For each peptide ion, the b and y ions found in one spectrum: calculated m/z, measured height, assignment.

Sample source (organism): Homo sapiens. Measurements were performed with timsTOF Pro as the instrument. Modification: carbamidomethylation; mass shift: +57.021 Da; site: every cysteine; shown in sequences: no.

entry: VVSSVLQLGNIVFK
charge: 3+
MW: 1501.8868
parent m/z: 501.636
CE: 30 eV
Product m/z	I(rel)	Ion
294.18	100	y2
373.21	61	b4
393.25	63	y3
472.28	64	b5
585.36	80	b6
620.38	73	y5
677.40	90	y6
790.48	61	y7
918.54	82	y8

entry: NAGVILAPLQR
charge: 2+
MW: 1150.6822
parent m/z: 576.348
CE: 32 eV
Product m/z	I(rel)	Ion
243.11	36	b3
342.18	41	b4
513.31	96	y4
584.35	56	y5
697.44	100	y6
810.52	73	y7
909.59	26	y8
966.61	41	y9

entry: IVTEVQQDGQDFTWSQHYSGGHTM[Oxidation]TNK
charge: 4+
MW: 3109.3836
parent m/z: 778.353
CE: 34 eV
Product m/z	I(rel)	Ion
213.16	17	b2
261.16	6	y2
314.21	35	b3
362.20	7	y3
374.18	8	y6 2+
402.69	6	y7 2+
431.20	9	y8 2+
443.25	94	b4
474.71	22	y9 2+
509.24	16	y4
542.32	62	b5
556.25	22	y10 2+
610.29	33	y5
624.77	29	y11 2+
670.38	52	b6
688.80	18	y12 2+
732.32	30	y13 2+
747.35	8	y6
798.44	16	b7
804.37	8	y7
825.36	68	y14 2+
861.39	13	y8
875.88	85	y15 2+
913.46	34	b8
948.42	25	y9
949.42	65	y16 2+
970.48	7	b9
1000.46	4	b17 2+
1006.93	100	y17 2+
1070.96	25	y18 2+
1081.99	3	b18 2+
1098.54	5	b10
1099.47	47	y19 2+
1111.48	16	y10
1125.51	11	b19 2+
1156.98	48	y20 2+
1182.53	8	b21 2+
1213.57	16	b11
1221.01	31	y21 2+
1248.54	20	y11
1285.04	11	y22 2+
1334.58	7	y23 2+
1360.64	12	b12
1376.60	10	y12
1399.10	7	y24 2+
1461.69	6	b13
1463.63	7	y13

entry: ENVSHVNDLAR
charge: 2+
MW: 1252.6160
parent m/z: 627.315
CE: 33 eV
Product m/z	I(rel)	Ion
567.25	78	b5
687.38	100	y6
824.44	78	y7
911.47	71	y8
1008.47	29	b9
1079.51	100	b10

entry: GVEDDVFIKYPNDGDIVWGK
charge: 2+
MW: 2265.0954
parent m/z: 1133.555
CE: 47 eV
Product m/z	I(rel)	Ion
390.21	65	y3
615.26	68	b6
774.41	100	y7
875.41	29	b8
1263.60	73	y11

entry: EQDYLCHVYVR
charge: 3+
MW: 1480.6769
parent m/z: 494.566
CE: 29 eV
Product m/z	I(rel)	Ion
258.11	43	b2
337.19	32	y5 2+
417.21	92	y6 2+
437.25	80	y3
473.75	51	y7 2+
536.32	100	y4
555.28	68	y8 2+
612.80	56	y9 2+
673.38	94	y5
676.82	4	y10 2+
833.41	78	y6
946.49	42	y7
1109.56	24	y8

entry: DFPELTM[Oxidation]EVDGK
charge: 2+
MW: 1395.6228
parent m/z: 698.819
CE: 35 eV
Product m/z	I(rel)	Ion
319.16	100	y3
489.20	49	b4
547.27	69	y5
602.28	93	b5
694.31	62	y6
795.36	79	y7
908.44	98	y8
1037.48	24	y9
1134.53	51	y10

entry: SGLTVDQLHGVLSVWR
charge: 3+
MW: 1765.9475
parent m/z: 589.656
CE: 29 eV
Product m/z	I(rel)	Ion
359.19	33	b4
477.27	100	y8 2+
547.30	55	y4
655.35	77	y11 2+
660.38	53	y5
704.89	61	y12 2+
755.41	72	y13 2+
816.47	76	y7
840.47	25	y15 2+
953.53	57	y8
1066.62	13	y9
1194.67	24	y10

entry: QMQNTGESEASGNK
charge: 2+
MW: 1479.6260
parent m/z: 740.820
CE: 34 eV
Product m/z	I(rel)	Ion
260.11	29	b2
405.21	28	y4
605.29	33	y6
660.28	17	b6
692.32	30	y7
821.36	43	y8
878.39	26	y9
979.43	100	y10
1163.46	22	b11
1221.53	30	y12

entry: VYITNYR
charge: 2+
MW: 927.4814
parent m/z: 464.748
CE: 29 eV
Product m/z	I(rel)	Ion
452.23	47	y3
477.27	62	b4
553.27	100	y4
666.36	98	y5
829.42	64	y6

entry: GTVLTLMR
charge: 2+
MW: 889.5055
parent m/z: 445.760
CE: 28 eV
Product m/z	I(rel)	Ion
306.16	32	y2
419.24	27	y3
520.29	64	y4
633.38	100	y5
732.44	80	y6

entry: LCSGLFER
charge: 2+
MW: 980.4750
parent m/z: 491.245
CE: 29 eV
Product m/z	I(rel)	Ion
274.12	24	b2
451.23	66	y3
564.31	23	y4
621.34	48	y5
678.33	80	b6
708.37	100	y6
868.40	97	y7

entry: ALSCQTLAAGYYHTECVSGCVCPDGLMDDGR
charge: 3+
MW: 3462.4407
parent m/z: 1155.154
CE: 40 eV
Product m/z	I(rel)	Ion
347.17	100	y3
593.23	82	y5
661.30	27	b6
763.34	50	y7
769.81	80	y14 2+
774.38	64	b7
845.42	69	b8
878.37	59	y8
916.46	74	b9
963.43	88	b17 2+
975.42	82	y9
1135.45	72	y10
1164.46	12	y20 2+
1165.01	66	b21 2+
1234.52	48	y11
1245.99	91	y21 2+
1345.54	84	y24 2+
1402.08	35	y25 2+
1451.57	51	y13
1452.61	71	y26 2+
1538.60	8	y14

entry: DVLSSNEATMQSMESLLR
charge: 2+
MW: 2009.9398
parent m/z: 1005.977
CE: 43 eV
Product m/z	I(rel)	Ion
328.19	100	b3
415.22	48	b4
616.29	37	b6
745.34	44	b7
748.40	54	y6
816.37	49	b8
835.43	70	y7
917.42	41	b9
963.49	54	y8
1094.53	68	y9
1195.58	70	y10
1266.62	56	y11
1509.70	37	y13
1596.74	71	y14